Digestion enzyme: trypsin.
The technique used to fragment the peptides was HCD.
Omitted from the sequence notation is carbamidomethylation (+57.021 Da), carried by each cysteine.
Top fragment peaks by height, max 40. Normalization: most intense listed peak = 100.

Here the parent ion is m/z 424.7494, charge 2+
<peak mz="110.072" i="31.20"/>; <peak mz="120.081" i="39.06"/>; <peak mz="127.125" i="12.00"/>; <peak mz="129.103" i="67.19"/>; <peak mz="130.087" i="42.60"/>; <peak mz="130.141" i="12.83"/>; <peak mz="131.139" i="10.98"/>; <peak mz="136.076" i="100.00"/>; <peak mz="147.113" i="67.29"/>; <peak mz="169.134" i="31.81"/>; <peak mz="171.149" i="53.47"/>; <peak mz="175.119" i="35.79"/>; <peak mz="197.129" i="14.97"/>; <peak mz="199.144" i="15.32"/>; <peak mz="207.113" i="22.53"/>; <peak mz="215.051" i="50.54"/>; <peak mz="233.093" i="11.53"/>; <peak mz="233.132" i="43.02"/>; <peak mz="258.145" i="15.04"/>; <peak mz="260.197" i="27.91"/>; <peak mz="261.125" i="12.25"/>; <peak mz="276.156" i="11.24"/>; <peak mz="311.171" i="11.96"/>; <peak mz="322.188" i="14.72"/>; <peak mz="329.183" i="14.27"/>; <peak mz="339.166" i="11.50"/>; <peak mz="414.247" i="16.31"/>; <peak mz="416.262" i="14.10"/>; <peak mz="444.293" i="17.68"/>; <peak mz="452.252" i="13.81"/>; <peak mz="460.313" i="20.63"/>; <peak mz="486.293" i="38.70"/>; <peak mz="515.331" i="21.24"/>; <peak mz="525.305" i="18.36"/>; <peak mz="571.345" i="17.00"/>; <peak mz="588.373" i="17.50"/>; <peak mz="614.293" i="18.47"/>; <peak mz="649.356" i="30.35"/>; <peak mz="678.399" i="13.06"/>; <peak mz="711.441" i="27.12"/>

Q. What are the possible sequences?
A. M(ox)LQSIIK (prob. 0.98)

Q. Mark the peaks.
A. 147.113 is y1+; 129.103 is y1-H2O+; 233.132 is a2+; 130.087 is y1-NH3+; 260.197 is y2+; 460.313 is y4+; 525.305 is b5-CH4SO+; 588.373 is y5+; 571.345 is y5-NH3+; 197.129 is b2-CH4SO+; 329.183 is int LQS; 261.125 is b2+; 311.171 is int LQS-H2O

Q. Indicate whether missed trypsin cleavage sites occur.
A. None were missed.

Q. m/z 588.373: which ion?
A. The peak at m/z 588.373 comes from y5+, that is, the last 5 residues (QSIIK), charge 1+.

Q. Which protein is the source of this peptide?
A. ATP synthase F(0) complex subunit j, mitochondrial (ATP5MJ, P56378, Homo sapiens), residues 1 to 7; number of other genes with the same peptide: 2.

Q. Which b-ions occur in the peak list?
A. b2.